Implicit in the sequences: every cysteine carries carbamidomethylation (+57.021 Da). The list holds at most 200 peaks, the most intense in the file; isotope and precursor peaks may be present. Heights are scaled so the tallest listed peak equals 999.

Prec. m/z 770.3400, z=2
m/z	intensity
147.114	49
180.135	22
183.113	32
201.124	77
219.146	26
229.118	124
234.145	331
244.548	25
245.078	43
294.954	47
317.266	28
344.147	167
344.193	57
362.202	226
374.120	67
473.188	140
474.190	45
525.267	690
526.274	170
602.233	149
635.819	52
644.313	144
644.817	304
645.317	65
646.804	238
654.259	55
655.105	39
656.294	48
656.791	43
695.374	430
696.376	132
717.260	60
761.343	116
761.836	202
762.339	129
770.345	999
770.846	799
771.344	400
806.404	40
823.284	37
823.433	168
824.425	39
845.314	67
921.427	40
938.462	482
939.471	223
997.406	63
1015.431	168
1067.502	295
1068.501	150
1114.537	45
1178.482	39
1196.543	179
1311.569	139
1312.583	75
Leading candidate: LDDEEDQGIYQSK
Confidence in the match: 90%
Molecular formula: C64H98N16O28
Error: -5.3 ppm
Protein: DNA replication licensing factor MCM3 (MCM3, P25205)
Position in protein: 23-35
Neutral mass: 1538.665 Da
Order not fixed by the main ion series: L1-D2, G8-I9
Fragment matches: 147.114 (y1+), 234.145 (y2+), 362.202 (y3+), 525.267 (y4+), 695.374 (y6+), 823.433 (y7+), 938.462 (y8+), 1067.502 (y9+), 1196.543 (y10+), 1311.569 (y11+), 656.294 (y11++), 229.118 (b2+), 344.147 (b3+), 473.188 (b4+), 602.233 (b5+), 717.260 (b6+), 845.314 (b7+), 1015.431 (b9+), 1178.482 (b10+), 344.193 (y3-H2O+), 806.404 (y7-NH3+), 921.427 (y8-NH3+), 997.406 (b9-H2O+), 201.124 (a2+), 761.343 (precursor-H2O++), 761.836 (precursor-NH3++), 770.345 (precursor++), 245.078 (int. DE), 374.120 (int. DEE), 474.190 (b4+ M+1), 526.274 (y4+ M+1), 656.791 (y11++ M+1), 696.376 (y6+ M+1), 762.339 (precursor-NH3++ M+1), 770.846 (precursor++ M+1), 771.344 (precursor++ M+2), 939.471 (y8+ M+1), 1068.501 (y9+ M+1), 1312.583 (y11+ M+1)

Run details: The sample was sourced from Homo sapiens. Which fragmentation method? HCD.